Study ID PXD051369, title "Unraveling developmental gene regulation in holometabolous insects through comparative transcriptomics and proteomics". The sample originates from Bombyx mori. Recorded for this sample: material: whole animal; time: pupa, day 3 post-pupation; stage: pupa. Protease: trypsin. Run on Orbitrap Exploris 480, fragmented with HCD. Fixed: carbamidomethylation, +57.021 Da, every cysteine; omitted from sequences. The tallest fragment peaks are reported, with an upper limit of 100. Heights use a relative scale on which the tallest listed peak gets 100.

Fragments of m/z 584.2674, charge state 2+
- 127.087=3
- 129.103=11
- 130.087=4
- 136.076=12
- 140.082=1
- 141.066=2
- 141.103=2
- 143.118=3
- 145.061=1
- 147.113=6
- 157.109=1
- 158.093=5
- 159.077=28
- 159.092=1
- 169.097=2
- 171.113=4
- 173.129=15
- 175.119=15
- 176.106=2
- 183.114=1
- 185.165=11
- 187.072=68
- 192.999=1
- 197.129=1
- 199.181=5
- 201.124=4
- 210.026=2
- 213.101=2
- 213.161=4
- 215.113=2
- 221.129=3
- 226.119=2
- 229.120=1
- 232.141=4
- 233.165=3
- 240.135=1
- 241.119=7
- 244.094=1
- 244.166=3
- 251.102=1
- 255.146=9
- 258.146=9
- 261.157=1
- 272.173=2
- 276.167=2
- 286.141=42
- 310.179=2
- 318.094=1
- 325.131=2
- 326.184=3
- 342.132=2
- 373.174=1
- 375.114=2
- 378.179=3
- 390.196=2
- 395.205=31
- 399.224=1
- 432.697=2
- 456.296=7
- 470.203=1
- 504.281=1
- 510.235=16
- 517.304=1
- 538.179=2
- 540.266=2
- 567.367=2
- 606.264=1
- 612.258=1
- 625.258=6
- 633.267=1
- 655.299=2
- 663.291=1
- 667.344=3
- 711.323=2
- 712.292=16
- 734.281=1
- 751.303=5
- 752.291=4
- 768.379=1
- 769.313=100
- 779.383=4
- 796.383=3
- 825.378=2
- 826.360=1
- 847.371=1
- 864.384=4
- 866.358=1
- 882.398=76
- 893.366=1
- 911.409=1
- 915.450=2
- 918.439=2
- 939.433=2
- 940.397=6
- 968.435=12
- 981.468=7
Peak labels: {"y1": 175.119, "y2": 232.141, "y3": 395.205, "y4": 510.235, "y5": 625.258, "y6": 712.292, "y7": 769.313, "y8": 882.398, "y9": 981.468, "b2": 187.072, "b3": 286.141, "b4": 399.224, "y1-H2O": 157.109, "y1-NH3": 158.093, "y2-NH3": 215.113, "y3-NH3": 378.179, "y7-H2O": 751.303, "y7-NH3": 752.291, "y8-H2O": 864.384, "y8-H2O(2+)": 432.697, "a2": 159.077, "a3": 258.146, "int(AV-CO)": 143.118, "int(GS)": 145.061, "int(AV)": 171.113, "int(VL-CO)": 185.165, "int(VL)": 213.161, "int(SDD)": 318.094, "int(LGSD)": 373.174, "int(GSDD)": 375.114, "Imm-Y": 136.076}
First choice: DAVLGSDDYGR
Posterior probability: 99%
Monoisotopic mass: 1166.5204 Da | Mass error: -0.1 ppm | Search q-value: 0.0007 | Neutral mass: 1166.520 Da | Order not shown by the fragments: D1-A2